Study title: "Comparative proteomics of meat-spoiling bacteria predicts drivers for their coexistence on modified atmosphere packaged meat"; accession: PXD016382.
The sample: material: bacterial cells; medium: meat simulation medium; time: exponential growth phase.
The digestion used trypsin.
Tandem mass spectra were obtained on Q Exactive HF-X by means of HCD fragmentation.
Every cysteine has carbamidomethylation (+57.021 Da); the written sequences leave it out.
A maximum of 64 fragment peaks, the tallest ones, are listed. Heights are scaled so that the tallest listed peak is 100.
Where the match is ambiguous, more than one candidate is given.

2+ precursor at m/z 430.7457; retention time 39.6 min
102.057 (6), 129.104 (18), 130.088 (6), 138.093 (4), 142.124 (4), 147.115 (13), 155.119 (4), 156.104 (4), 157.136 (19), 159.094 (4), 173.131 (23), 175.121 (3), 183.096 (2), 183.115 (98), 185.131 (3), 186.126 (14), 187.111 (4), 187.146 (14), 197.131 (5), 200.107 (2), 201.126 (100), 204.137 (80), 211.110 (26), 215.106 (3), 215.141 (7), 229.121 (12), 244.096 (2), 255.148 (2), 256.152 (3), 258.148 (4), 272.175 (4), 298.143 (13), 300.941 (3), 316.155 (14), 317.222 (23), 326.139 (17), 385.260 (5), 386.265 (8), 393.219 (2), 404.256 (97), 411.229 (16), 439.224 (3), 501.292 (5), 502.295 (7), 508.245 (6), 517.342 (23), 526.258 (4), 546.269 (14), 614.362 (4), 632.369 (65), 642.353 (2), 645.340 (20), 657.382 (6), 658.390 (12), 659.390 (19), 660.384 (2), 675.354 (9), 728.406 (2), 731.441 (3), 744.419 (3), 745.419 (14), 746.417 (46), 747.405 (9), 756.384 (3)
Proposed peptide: EVDISIGK
Confidence: 99%
Modifications: none
Chemical formula: C37H65N9O14
Error: +13.6 ppm
Explained intensity: 56%
Bonds covered: 7 of 7
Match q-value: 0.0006
Source protein: ABC transporter ATP-binding protein (RAK27_10390, A0AAW9K749)
Organism: Carnobacterium maltaromaticum
Measured neutral mass: 859.477 Da
Stretches of unproven order: none
Annotated peaks: a1 (102.057), y1-H2O (129.104), y1-NH3 (130.088), y1 (147.115), y2-H2O (186.126), y2-NH3 (187.111), a2 (201.126), y2 (204.137), b2-H2O (211.110), VD internal (215.106), b2 (229.121), SIG internal (258.148), a3 (316.155), y3 (317.222), b3-H2O (326.139), y4 (404.256), b4-H2O (439.224), y5 (517.342), b5-H2O (526.258), y6-H2O (614.362), y6 (632.369), y7 (731.441)